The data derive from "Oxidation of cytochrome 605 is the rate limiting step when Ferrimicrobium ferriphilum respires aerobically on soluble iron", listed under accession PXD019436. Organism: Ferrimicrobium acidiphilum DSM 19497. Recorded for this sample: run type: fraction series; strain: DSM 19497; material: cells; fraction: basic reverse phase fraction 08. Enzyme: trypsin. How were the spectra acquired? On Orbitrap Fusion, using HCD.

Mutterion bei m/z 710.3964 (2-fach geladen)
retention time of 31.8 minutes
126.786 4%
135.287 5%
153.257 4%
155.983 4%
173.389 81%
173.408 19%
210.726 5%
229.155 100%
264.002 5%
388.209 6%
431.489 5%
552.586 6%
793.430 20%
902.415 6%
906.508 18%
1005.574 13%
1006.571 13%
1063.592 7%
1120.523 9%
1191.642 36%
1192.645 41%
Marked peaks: 229.16 is y2+ +PL, 793.43 is b8+, 906.51 is b9+ +I, 1005.57 is b10+ +V, 1191.64 is b12+ +GE, 388.21 is b8-H2O++, 1006.57 is b10+ 13C, 1192.65 is b12+ 13C
Candidate: IHPGSTTVIVGEPL
Confidence in the match: 90%
Matched intensity: 60%; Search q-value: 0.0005; Protein: 1-acyl-sn-glycerol-3-phosphate acyltransferase (plsC1, A0A0D8FU43); Location: 189-202; Peptide ends: one end was not made by the enzyme; Stretches of unproven order: I1-V8, G11-E12, P13-L14